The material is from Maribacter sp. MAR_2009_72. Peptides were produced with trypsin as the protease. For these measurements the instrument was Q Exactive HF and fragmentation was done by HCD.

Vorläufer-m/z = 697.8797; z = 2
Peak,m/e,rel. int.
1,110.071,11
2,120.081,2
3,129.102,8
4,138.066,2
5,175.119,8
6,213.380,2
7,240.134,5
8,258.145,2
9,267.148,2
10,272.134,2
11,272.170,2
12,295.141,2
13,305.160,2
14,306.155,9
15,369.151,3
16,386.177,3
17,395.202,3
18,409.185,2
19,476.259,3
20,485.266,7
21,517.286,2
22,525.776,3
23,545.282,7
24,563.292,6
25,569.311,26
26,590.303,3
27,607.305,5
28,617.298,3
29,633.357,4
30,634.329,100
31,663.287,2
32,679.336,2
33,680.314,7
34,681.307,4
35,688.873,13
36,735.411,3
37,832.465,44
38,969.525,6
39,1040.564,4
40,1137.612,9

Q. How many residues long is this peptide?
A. Peptide length = 12 residues.

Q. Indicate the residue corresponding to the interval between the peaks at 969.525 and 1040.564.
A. Gap: 71.039 | Match: alanine (A) | Residue mass: 71.037

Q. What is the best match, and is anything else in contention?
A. EKPAHPTAIQFR
Match probability: 0.99

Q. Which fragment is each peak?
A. y7 (832.465); y10^2 (569.311); precursor-H2O^2 (688.873); immonium H (110.071); y10 (1137.612); internal PAH (306.155); y1 (175.119); y8^2 (485.266); b5-H2O (545.282); b5 (563.292); y8 (969.525); b2-H2O (240.134); y11^2 (633.357); y9 (1040.564); y8-H2O^2 (476.259); y6 (735.411); immonium F (120.081); y2-NH3 (305.160); b2 (258.145)

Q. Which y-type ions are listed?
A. y1, y6, y7, y8, y9, y10 and y11.

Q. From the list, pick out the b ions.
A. b2 and b5.

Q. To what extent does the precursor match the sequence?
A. Calc. m/z 697.8806, error -1.3 ppm.